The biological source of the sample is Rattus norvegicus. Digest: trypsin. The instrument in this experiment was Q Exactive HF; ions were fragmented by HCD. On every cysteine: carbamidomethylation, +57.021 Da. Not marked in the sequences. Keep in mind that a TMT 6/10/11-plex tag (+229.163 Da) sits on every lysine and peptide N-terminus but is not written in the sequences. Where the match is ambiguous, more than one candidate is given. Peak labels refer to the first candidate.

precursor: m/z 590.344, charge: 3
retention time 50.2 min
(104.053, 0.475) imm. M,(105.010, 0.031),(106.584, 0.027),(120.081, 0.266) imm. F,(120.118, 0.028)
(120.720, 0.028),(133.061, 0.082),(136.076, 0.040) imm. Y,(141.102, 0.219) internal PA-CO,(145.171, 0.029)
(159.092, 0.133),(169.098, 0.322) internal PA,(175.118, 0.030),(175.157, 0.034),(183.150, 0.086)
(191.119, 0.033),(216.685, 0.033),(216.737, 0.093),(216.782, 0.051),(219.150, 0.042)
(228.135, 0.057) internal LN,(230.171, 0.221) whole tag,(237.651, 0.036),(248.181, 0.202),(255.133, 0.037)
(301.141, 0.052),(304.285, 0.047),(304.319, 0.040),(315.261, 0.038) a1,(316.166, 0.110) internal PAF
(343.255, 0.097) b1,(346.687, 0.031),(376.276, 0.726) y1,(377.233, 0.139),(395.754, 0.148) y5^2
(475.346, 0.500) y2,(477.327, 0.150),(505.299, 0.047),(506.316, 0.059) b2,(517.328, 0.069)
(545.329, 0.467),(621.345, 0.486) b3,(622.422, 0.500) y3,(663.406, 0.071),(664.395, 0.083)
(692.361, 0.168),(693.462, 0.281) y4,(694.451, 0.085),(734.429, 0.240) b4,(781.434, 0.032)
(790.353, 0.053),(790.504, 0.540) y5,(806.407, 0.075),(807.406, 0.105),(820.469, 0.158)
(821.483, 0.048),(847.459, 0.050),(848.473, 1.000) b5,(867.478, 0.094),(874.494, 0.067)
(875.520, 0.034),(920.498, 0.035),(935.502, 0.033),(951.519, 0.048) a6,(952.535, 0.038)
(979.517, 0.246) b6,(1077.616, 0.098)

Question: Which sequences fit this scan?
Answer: LYDLNMPAFVK
P(correct): 0.99